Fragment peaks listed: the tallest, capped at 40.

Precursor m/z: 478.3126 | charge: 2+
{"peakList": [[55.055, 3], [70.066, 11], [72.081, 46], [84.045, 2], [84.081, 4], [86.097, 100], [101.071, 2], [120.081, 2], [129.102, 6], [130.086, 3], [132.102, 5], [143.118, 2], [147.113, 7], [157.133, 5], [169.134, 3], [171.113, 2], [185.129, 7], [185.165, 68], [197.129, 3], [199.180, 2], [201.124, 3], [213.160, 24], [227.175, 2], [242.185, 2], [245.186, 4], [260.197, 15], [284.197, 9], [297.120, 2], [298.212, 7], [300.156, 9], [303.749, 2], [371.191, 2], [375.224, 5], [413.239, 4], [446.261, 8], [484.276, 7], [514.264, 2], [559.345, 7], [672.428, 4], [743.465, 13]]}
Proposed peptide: LVALIADLK
Assignment confidence: 99%
Modified residues: none; Chemical formula: C45H82N10O12; Calculated monoisotopic mass: 954.6114 Da; Precursor mass error: -0.8 ppm; Cleavages seen: 7 of 8; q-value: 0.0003; Observed mass: 954.611 Da; Residues whose order the peaks leave open: L1-V2
Matched peaks: {"147.113": "y(1)+ +K", "260.197": "y(2)+ +L", "375.224": "y(3)+ +D", "446.261": "y(4)+ +A", "559.345": "y(5)+ +I", "672.428": "y(6)+ +L", "743.465": "y(7)+ +A", "213.160": "b(2)+ +LV", "284.197": "b(3)+ +A", "129.102": "y(1)-H2O+", "130.086": "y(1)-NH3+", "242.185": "y(2)-H2O+", "185.165": "a(2)+", "143.118": "internal VA-CO", "157.133": "internal AL-CO", "171.113": "internal VA", "185.129": "internal AL", "199.180": "internal LI-CO", "227.175": "internal LI", "298.212": "internal ALI", "300.156": "internal IAD", "413.239": "internal LIAD", "72.081": "immonium V", "84.081": "immonium K-NH3", "86.097": "immonium L/I"}

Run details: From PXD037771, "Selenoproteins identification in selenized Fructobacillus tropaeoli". Material from Fructobacillus tropaeoli was analysed. Digestion of the proteins employed trypsin. Instrument used: Q Exactive HF. Fragmentation used: HCD.